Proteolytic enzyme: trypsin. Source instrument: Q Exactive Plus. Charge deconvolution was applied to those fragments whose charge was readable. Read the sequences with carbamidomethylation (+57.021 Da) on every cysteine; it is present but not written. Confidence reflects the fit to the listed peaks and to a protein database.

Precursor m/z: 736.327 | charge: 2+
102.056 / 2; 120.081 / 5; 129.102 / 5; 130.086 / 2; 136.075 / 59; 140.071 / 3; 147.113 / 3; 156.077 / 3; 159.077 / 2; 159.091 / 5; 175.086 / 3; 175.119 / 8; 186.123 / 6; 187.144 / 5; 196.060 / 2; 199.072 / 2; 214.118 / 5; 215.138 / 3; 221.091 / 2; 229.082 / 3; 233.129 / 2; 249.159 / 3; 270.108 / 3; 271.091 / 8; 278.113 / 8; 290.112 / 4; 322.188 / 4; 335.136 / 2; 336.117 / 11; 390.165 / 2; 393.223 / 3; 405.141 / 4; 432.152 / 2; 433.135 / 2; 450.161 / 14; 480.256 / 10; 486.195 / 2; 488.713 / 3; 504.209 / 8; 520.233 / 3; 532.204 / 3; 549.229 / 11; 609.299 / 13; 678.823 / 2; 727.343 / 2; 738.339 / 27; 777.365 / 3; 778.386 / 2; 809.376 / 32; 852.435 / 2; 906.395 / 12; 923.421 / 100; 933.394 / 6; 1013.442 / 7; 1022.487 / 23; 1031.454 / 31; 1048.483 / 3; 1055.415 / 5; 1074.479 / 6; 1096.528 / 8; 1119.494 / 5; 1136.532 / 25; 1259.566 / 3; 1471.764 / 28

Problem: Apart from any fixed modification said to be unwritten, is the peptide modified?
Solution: Yes. Modification entry: deamidation on N1.

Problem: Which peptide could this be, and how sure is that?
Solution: N(+0.98)GYNVNAEESAFR
Posterior probability: 0.98

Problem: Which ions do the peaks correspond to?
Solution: 102.056 -> Imm-E, 120.081 -> Imm-F, 136.075 -> Imm-Y, 159.077 -> int SA, 175.119 -> y1, 186.123 -> int NV-CO, 214.118 -> int NV, 221.091 -> int GY, 278.113 -> int YN, 322.188 -> y2, 335.136 -> int GYN, 336.117 -> b3, 393.223 -> y3, 432.152 -> b4-H2O, 433.135 -> b4-NH3, 450.161 -> b4, 480.256 -> y4, 532.204 -> b5-NH3, 549.229 -> b5, 609.299 -> y5, 738.339 -> y6, 809.376 -> y7, 906.395 -> y8-NH3, 923.421 -> y8, 1022.487 -> y9, 1136.532 -> y10